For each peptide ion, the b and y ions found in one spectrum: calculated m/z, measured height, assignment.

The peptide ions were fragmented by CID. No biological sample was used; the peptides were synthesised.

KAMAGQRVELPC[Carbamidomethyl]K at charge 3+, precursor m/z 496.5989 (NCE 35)
147.11	1	y1
200.14	1	b2
230.12	1	b5++
259.14	1	y4++
294.15	1	b6++
307.14	1	y2
323.67	1	y5++
331.18	1	b3
372.20	1	b7++
373.20	1	y6++
402.22	1	b4
404.20	7	y3
421.74	1	b8++
451.25	1	y7++
459.24	1	b5
486.26	3	b9++
515.28	1	y8++
517.28	4	y4
542.80	4	b10++
543.79	9	y9++
579.31	15	y10++
587.30	1	b6
591.33	2	b11++
644.83	49	y11++
671.34	10	b12++
680.35	100	y12++
743.40	1	b7
745.39	1	y6
842.47	1	b8
901.49	1	y7
971.51	1	b9
1029.55	1	y8
1084.59	1	b10
1086.57	1	y9
1157.61	1	y10

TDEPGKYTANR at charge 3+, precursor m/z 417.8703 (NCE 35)
145.08	1	y2++
175.12	2	y1
180.60	1	y3++
217.08	26	b2
231.13	2	y4++
289.16	2	y2
312.66	4	y5++
346.12	15	b3
360.20	17	y3
376.71	1	y6++
396.18	3	b7++
443.18	1	b4
446.71	2	b8++
453.74	100	y8++
461.25	5	y4
482.22	1	b9++
500.20	5	b5
518.26	69	y9++
539.25	1	b10++
575.78	18	y10++
624.31	3	y5
628.29	1	b6
752.40	1	y6
791.36	1	b7
809.43	1	y7
892.40	1	b8
906.48	1	y8

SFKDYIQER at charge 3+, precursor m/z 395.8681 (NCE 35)
152.58	1	y2++
175.12	3	y1
182.10	1	b3++
216.61	8	y3++
235.11	7	b2
273.16	4	y4++
304.16	16	y2
321.15	2	b5++
354.69	4	y5++
363.20	1	b3
377.69	35	b6++
412.20	1	y6++
432.22	100	y3
441.72	10	b7++
476.25	39	y7++
478.23	1	b4
545.30	2	y4
549.78	4	y8++
641.29	24	b5
708.37	1	y5
754.38	5	b6
823.39	1	y6
882.44	1	b7

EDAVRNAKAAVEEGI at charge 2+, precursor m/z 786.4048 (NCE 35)
316.11	7	b3
318.17	7	y3
408.73	2	y8++
415.18	6	b4
447.21	6	y4
478.25	2	b9++
501.27	7	y10++
546.28	16	y5
571.28	20	b5
579.32	3	y11++
617.31	14	y6
627.83	35	b12++
664.37	100	y13++
685.33	19	b6
688.35	16	y7
692.35	33	b13++
720.86	64	b14++
721.88	99	y14++
756.36	62	b7
816.45	7	y8
884.46	64	b8
887.48	6	y9
955.50	42	b9
1001.53	4	y10
1026.53	49	b10
1125.60	63	b11
1157.63	10	y11
1254.64	16	b12
1256.70	3	y12

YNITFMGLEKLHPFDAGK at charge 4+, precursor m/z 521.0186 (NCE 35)
147.11	1	y1
204.13	1	y2
275.17	6	y3
278.11	28	b2
295.49	1	y8+++
317.66	10	y6++
338.19	1	y9+++
381.20	1	y10+++
386.19	1	y7++
390.20	1	y4
391.20	6	b3
418.90	1	y11+++
481.59	7	y13+++
483.25	2	b12+++
492.25	2	b4
506.78	5	y9++
515.60	1	b13+++
530.61	31	y14+++
537.27	1	y5
564.63	86	b14+++
571.30	2	y10++
599.30	1	b10++
601.99	100	y16+++
602.97	49	b15+++
626.65	1	b16+++
634.32	7	y6
639.31	1	b5
640.00	26	y17+++
645.65	1	b17+++
655.84	1	b11++
656.36	11	y12++
721.88	5	y13++
724.37	6	b12++
770.35	1	b6
771.38	1	y7
772.90	1	b13++
795.41	4	y14++
827.38	1	b7
845.93	3	y15++
846.43	3	b14++
884.46	1	y8
902.48	1	y16++
903.95	1	b15++
939.47	1	b16++
940.46	1	b8
959.50	1	y17++
1069.50	1	b9
1141.60	1	y10
1311.71	1	y12
1447.74	1	b12

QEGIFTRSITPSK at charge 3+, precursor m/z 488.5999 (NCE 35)
147.11	1	y1
166.10	1	y3++
216.63	1	y4++
234.14	1	y2
258.11	3	b2
273.17	1	y5++
315.13	1	b3
331.20	3	y3
394.73	5	y7++
416.72	1	b7++
428.21	1	b4
432.25	11	y4
445.26	22	y8++
460.24	4	b8++
516.78	1	b9++
518.79	100	y9++
545.33	2	y5
567.30	1	b10++
575.28	3	b5
575.33	3	y10++
603.85	35	y11++
615.83	1	b11++
632.36	4	y6
659.34	4	b12++
668.37	4	y12++
676.33	1	b6
788.46	1	y7
919.46	1	b8
1133.59	1	b10

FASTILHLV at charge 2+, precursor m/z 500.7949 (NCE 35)
219.11	39	b2
231.17	5	y2
297.70	2	y5++
306.14	8	b3
348.23	1	y6++
368.23	16	y3
385.71	1	b7++
391.74	6	y7++
407.19	4	b4
442.26	11	b8++
481.31	60	y4
520.28	19	b5
594.40	16	y5
633.36	5	b6
695.45	15	y6
770.42	9	b7
782.48	100	y7
853.51	6	y8
883.50	6	b8

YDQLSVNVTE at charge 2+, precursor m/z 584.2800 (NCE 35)
249.11	11	y2
279.10	16	b2
348.18	6	y3
407.16	37	b3
462.22	59	y4
520.24	93	b4
561.29	98	y5
607.27	25	b5
648.32	43	y6
706.34	100	b6
761.40	25	y7
820.38	12	b7
889.46	11	y8
919.45	8	b8
1004.49	5	y9
1020.50	25	b9